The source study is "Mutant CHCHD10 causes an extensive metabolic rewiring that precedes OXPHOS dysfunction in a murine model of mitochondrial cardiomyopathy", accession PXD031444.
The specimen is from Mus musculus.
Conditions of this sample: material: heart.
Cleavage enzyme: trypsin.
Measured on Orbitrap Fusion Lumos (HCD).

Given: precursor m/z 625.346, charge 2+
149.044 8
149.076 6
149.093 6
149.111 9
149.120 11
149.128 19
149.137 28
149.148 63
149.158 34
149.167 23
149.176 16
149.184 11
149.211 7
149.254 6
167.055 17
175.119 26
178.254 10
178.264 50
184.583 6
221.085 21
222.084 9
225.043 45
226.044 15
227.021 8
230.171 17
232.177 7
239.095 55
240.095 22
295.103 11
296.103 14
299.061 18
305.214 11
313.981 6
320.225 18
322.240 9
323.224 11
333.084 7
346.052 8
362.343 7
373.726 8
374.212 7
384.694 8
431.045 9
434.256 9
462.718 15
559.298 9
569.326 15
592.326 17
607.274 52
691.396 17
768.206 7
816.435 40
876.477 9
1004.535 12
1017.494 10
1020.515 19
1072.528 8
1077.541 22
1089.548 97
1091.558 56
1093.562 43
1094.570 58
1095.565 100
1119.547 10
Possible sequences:
1. (tmtpro)-EGTVGQQAR (90%)
Calculated mass: 1248.6747 Da | Explained intensity: 12% | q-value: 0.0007 | Organism: Mus musculus
Assigned peaks: 175.12 [y1], 305.21 [tag ion], 374.21 [y3], 434.26 [b1], 559.30 [y5], 592.33 [b3], 691.40 [b4], 816.44 [y8], 876.48 [b6], 1004.54 [b7]